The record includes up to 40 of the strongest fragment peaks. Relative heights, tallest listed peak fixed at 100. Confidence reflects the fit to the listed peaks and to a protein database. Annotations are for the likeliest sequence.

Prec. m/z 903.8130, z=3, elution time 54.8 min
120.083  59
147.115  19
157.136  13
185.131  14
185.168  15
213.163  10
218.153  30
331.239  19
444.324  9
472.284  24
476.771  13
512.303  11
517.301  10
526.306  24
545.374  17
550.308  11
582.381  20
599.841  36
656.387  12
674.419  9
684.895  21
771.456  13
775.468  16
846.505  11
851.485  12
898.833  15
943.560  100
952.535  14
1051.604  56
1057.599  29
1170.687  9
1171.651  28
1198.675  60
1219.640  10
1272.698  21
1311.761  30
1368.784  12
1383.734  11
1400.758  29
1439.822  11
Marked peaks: 157.136 a2, 185.131 b2, 550.308 y9²⁺, 771.456 y6, 1219.640 y21²⁺
Rank 1: ALSPEVVGEEHYEVATQVQQVLQR
Probability correct: 60%
Neutral mass: 2708.417 Da

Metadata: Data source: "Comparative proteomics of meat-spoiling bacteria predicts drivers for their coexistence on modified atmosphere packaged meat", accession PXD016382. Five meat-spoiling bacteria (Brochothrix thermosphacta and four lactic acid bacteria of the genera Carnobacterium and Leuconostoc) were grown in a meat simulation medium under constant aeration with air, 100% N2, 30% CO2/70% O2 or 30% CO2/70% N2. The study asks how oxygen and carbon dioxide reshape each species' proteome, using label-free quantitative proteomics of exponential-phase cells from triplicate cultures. Experimental condition: material: bacterial cells; medium: meat simulation medium; time: exponential growth phase. The enzyme used for digestion was trypsin. These are HCD spectra acquired on Q Exactive HF-X.